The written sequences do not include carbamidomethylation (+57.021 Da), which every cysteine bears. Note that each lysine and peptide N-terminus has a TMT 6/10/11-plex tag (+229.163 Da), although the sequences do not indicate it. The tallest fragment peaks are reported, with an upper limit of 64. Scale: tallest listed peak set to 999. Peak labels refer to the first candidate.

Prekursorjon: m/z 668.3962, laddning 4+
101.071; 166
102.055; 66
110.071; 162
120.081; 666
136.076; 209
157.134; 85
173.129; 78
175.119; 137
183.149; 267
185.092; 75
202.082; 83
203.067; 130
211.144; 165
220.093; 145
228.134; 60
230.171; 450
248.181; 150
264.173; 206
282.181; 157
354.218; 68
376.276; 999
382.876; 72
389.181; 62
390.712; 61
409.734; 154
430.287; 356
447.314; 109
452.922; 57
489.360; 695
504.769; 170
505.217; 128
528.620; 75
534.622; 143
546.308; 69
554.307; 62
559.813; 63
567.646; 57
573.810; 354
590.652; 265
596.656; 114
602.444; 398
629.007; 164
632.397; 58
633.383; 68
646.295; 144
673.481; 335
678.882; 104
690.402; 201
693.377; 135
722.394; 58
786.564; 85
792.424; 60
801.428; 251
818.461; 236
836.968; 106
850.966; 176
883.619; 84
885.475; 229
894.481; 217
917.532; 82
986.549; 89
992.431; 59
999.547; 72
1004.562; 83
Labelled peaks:
376.276: y1
489.360: y2
120.081: immonium F
230.171: intact tag
602.444: y3
573.810: b5^2
673.481: y4
183.149: PI-28 internal
801.428: b10^2
885.475: b12-18^2
894.481: b12^2
850.966: b11^2
211.144: PI internal
629.007: b13^3
110.071: immonium H
282.181: PLA internal
534.622: b10^3
596.656: b12^3
678.882: b7^2
786.564: y5
883.619: y6
185.092: SP internal
999.547: b14^2
382.876: b5^3
792.424: b10-18^2
722.394: b8^2
567.646: b11^3
452.922: b7^3
Interpretation: CDHFKPISTGVSPLALIK
Chance of being right: 99%
Alternatives: none
Modified residues: only the fixed ones
Elemental formula: C114[13C]12H207N26[15N]3O31S
Monoisotopic mass: 2669.5547 Da
Bond coverage: 11 of 17
Order taken from the database: C1-K5, P6-I7, T9-G10

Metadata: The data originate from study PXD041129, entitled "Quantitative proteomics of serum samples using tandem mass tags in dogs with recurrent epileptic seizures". Organism: Canis lupus. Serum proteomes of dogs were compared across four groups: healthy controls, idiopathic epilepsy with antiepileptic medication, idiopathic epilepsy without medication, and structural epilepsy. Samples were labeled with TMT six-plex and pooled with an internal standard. Experimental condition: material: serum. Proteins were subjected to digestion with trypsin. Instrument of acquisition: Q Exactive.